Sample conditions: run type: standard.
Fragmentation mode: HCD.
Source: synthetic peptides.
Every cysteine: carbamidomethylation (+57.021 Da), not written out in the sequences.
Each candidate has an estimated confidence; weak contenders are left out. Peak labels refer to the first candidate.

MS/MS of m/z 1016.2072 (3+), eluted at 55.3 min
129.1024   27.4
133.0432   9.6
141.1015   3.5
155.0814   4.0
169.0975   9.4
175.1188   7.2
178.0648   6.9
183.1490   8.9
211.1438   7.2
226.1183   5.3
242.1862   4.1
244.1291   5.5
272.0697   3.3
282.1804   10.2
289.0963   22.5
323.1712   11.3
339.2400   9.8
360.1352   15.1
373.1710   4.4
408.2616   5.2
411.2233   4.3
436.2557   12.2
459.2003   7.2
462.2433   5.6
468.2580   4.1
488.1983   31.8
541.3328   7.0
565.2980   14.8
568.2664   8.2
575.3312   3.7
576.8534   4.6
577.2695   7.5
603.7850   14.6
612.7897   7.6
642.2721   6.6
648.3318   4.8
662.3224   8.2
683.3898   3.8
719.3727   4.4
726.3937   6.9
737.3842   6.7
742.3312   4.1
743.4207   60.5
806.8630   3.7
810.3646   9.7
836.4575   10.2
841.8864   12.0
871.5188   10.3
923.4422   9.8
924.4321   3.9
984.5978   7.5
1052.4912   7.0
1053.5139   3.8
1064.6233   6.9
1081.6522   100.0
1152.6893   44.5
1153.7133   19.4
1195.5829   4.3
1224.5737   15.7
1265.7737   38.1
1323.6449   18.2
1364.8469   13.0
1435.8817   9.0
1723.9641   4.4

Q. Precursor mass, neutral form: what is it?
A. From (m/z − 1.00728) × 3 we get 3045.600 Da.

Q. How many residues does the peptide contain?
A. Number of residues: 28.

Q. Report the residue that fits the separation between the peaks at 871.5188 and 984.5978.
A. The gap is 113.0790, which matches leucine or isoleucine (L/I), residue mass 113.0841.

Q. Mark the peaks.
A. 175.1188 -> y1, 462.2433 -> y3, 575.3312 -> y4, 743.4207 -> y6, 871.5188 -> y7, 436.2557 -> y7^2+, 984.5978 -> y8, 1081.6522 -> y9, 541.3328 -> y9^2+, 1152.6893 -> y10, 576.8534 -> y10^2+, 1265.7737 -> y11, 1364.8469 -> y12, 1435.8817 -> y13, 1723.9641 -> y15, 244.1291 -> b2, 373.1710 -> b3, 488.1983 -> b4, 642.2721 -> b6, 810.3646 -> b8, 923.4422 -> b9, 1052.4912 -> b10, 577.2695 -> b11^2+, 1224.5737 -> b12, 612.7897 -> b12^2+, 1323.6449 -> b13, 662.3224 -> b13^2+, 742.3312 -> b14^2+, 841.8864 -> b16^2+, 726.3937 -> y6-NH3, 1064.6233 -> y9-NH3, 226.1183 -> b2-H2O, 568.2664 -> b11-H2O^2+, 603.7850 -> b12-H2O^2+, 141.1015 -> int. PA-CO, 155.0814 -> int. PG, 169.0975 -> int. PA, 183.1490 -> int. PL-CO, 211.1438 -> int. PL, 242.1862 -> int. LK, 282.1804 -> int. PAL, 289.0963 -> int. CQ, 323.1712 -> int. PGPA, 339.2400 -> int. PLK, 360.1352 -> int. CQA, 411.2233 -> int. PALE, 459.2003 -> int. AVCQ, 468.2580 -> int. PALW, 565.2980 -> int. PGPALE, 133.0432 -> immonium C(cam)

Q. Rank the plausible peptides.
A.
1. KDEDPGPALETAVCQAVLAPLKPALWTR, 99%

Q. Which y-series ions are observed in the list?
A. y1, y3, y4, y6, y7, y8, y9, y10, y11, y12, y13 and y15.

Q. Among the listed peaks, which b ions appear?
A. b2, b3, b4, b6, b8, b9, b10, b11, b12, b13, b14 and b16.